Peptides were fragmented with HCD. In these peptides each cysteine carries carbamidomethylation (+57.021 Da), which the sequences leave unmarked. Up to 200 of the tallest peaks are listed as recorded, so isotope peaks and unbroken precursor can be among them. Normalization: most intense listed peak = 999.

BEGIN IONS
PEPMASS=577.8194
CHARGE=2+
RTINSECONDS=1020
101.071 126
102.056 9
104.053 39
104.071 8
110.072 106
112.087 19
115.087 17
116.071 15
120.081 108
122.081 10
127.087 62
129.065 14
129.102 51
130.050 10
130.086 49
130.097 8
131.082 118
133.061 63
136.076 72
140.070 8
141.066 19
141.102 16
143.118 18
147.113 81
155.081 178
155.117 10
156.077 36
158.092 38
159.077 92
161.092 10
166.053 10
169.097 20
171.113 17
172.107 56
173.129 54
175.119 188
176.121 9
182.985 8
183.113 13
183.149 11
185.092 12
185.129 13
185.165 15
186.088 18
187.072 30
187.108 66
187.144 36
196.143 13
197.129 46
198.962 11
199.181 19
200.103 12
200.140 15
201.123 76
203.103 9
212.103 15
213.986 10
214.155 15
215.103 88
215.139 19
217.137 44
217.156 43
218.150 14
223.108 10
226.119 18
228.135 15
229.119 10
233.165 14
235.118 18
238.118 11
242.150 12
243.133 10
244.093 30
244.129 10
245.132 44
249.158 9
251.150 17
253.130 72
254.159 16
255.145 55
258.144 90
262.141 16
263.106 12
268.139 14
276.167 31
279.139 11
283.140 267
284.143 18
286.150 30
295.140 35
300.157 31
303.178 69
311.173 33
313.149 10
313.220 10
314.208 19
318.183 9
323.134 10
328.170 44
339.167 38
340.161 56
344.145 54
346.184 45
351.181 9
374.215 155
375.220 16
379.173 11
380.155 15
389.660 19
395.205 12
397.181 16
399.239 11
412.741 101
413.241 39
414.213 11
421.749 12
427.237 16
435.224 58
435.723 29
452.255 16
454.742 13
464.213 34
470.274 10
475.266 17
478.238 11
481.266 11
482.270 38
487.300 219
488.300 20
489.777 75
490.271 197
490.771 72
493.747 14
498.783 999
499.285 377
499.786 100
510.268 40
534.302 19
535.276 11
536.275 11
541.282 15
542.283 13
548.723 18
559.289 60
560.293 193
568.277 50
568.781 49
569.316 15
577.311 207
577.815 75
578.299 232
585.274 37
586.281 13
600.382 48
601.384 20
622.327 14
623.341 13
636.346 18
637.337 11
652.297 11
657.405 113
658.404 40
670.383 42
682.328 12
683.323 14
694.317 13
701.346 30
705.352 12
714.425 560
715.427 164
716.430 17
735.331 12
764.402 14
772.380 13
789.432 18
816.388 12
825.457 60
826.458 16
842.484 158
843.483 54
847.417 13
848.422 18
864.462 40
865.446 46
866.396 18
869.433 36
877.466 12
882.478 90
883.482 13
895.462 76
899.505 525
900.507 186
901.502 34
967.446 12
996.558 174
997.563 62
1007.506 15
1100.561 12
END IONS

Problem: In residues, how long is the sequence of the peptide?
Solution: Length: 12 residues.

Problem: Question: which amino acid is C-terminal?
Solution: Residue: arginine (R).

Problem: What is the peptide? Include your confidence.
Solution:
1) SAPGQGGILAQR	0.99

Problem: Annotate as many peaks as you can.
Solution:
- y10^2, 498.783
- y7, 714.425
- y9, 899.505
- y10^2 M+1, 499.285
- internal PGQ, 283.140
- y4, 487.300
- y10-17^2, 490.271
- y1, 175.119
- y9 M+1, 900.507
- internal PG, 155.081
- y10, 996.558
- y7 M+1, 715.427
- y8, 842.484
- y3, 374.215
- imm(Q), 101.071
- a2, 131.082
- y6, 657.405
- y10^2 M+2, 499.786
- b2, 159.077
- y9-17, 882.478
- p^2, 577.815
- y10-17^2 M+1, 490.771
- y2, 303.178
- y10 M+1, 997.563
- internal PG-28, 127.087
- y8-17, 825.457
- internal AQ-28, 172.107
- internal PGQG, 340.161
- y8 M+1, 843.483
- y5, 600.382
- internal PGQGGI, 510.268
- y6 M+1, 658.404
- y1-17, 158.092
- b4-18, 295.140
- y2-17, 286.150
- internal AP, 169.097
- y5 M+1, 601.384
- y4 M+1, 488.300
- b2-18, 141.066
- y11^2, 534.302
- imm(R-17), 112.087
- internal APG, 226.119
- internal GQ, 186.088
- internal GI-28, 143.118
- internal PGQ M+1, 284.143
- y7 M+2, 716.430
- internal GI, 171.113
- y8-17 M+1, 826.458
- y3 M+1, 375.220
- internal AP-28, 141.102
- internal PGQGG, 397.181
- a3, 228.135
- b9-17, 764.402
- internal LA, 185.129
- y9-17 M+1, 883.482
- internal AQ, 200.103
- y8^2, 421.749
- b3-18, 238.118
- b4, 313.149
- y4-17, 470.274
- y1 M+1, 176.121

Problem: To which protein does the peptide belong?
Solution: Translocon-associated protein subunit beta (SSR2, P43308), residues 126 to 137.